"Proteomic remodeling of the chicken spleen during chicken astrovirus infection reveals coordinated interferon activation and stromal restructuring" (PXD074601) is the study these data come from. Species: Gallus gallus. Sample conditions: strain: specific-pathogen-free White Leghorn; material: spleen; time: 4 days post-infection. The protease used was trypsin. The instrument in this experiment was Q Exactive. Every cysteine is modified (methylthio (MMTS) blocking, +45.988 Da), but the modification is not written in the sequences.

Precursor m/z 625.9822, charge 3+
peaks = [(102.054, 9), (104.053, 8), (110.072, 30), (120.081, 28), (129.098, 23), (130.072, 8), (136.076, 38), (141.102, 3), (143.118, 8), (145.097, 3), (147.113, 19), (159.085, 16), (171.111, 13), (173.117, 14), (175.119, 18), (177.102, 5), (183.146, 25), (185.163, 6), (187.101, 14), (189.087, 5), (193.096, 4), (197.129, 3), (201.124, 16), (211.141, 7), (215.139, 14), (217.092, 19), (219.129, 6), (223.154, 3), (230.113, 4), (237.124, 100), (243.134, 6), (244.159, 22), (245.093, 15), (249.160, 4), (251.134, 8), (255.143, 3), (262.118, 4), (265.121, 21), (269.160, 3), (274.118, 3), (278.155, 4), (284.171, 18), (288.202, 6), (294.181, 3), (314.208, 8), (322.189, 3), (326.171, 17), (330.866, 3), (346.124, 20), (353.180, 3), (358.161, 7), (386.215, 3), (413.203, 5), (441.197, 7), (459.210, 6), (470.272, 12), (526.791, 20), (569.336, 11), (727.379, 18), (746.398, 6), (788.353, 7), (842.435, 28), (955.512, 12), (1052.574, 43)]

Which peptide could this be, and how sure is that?
TYTDELTPIDSAVSVHK
P(correct): 99%

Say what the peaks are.
mz,ion
102.054,imm. E
110.072,imm. H
136.076,imm. Y
143.118,internal-AV-CO
147.113,y1
171.111,internal-AV
197.129,internal-LT-H2O
215.139,internal-LT
237.124,a2
243.134,internal-EL
265.121,b2
284.171,y2
326.171,internal-PID
346.124,internal-TDE
358.161,internal-DEL
413.203,internal-PIDS
459.210,internal-TDEL
470.272,y4
526.791,y10²⁺
569.336,y5
842.435,y8
1052.574,y10